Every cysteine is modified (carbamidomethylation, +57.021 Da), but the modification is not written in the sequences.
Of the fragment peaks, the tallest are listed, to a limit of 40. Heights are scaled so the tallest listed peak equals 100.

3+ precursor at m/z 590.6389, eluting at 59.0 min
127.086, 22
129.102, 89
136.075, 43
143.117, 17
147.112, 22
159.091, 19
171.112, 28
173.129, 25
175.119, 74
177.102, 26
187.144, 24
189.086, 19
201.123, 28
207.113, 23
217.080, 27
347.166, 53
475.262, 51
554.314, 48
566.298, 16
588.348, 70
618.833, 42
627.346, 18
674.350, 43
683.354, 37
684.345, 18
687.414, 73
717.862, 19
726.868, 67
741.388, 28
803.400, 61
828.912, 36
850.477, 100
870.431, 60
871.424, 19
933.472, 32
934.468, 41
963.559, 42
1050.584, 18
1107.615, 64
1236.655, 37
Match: LGFSEEGSLYVLKGDR 0.99
Theoretical neutral mass: 1768.8996 Da
Precursor mass error: -2.6 ppm
Explained intensity: 67%
Backbone bonds with an ion: 14 of 15
Protein match: Calsequestrin-2 (Casq2, O09161)
Location: 106-121
Protein's organism: Mus musculus
Observed mass: 1768.895 Da
Fragment ions: 175.119 y1 +R | 347.166 y3 +GD | 475.262 y4 +K | 588.348 y5 +L | 687.414 y6 +V | 850.477 y7 +Y | 963.559 y8 +L | 1050.584 y9 +S | 1107.615 y10 +G | 554.314 y10++ | 1236.655 y11 +E | 618.833 y11++ | 683.354 y12++ +E | 726.868 y13++ +S | 828.912 y15++ +GF | 171.112 b2 +LG | 674.350 y12-H2O++ | 717.862 y13-H2O++ | 143.117 a2 | 173.129 int SL-CO | 189.086 int SE-CO | 201.123 int SL | 217.080 int SE | 136.075 immonium Y
Likely co-fragmented peptide: VRELENEVENEQKR/3 at m/z 591.30, with 627.346 b5 | 741.388 b6 | 803.400 y6 | 870.431 b7

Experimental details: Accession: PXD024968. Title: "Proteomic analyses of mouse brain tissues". Taxon: Mus musculus. Digestion: trypsin. The spectra come from Q Exactive HF, and fragmentation was by HCD.